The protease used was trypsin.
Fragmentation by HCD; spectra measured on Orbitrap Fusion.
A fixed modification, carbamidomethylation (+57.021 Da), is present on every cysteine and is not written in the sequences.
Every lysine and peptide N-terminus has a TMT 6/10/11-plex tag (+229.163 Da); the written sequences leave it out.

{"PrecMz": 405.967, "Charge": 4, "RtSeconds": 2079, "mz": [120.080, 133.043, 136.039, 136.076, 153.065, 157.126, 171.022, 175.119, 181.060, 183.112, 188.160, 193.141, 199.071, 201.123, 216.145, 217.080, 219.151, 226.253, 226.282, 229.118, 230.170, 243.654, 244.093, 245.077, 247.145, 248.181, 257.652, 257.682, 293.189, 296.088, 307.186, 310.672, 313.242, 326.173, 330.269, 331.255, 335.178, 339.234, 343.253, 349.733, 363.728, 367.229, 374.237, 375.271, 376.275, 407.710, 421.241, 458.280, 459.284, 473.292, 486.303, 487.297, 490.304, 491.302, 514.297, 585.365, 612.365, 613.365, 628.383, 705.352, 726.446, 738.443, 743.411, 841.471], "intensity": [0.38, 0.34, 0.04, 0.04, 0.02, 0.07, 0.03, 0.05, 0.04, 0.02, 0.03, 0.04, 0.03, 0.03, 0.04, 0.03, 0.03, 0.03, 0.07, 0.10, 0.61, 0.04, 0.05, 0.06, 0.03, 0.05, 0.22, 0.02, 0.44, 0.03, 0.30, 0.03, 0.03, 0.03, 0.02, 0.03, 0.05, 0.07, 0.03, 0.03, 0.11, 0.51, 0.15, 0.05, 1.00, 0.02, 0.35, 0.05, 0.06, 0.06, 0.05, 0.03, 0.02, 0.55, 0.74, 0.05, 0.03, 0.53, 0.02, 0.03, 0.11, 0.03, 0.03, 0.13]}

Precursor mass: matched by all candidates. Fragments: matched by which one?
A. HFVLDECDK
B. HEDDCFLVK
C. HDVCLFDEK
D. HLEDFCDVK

Answer: A
Matches (b and y ions) = 12 for A, 2 for B, 3 for C and 2 for D.

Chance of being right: 99%
Interpreted peaks: 376.28 y(1), 491.30 y(2), 326.17 y(3)²⁺, 367.23 b(1), 514.30 b(2), 257.65 b(2)²⁺, 613.37 b(3), 307.19 b(3)²⁺, 726.45 b(4), 363.73 b(4)²⁺, 841.47 b(5), 421.24 b(5)²⁺, 473.29 y(2)-H2O, 339.23 a(1), 486.30 a(2), 585.37 a(3), 201.12 LD-CO internal, 217.08 DE-CO internal, 219.15 FV-CO internal, 229.12 LD internal, 245.08 DE internal, 247.15 FV internal, 120.08 immonium F, 133.04 immonium C(cam), 230.17 whole tag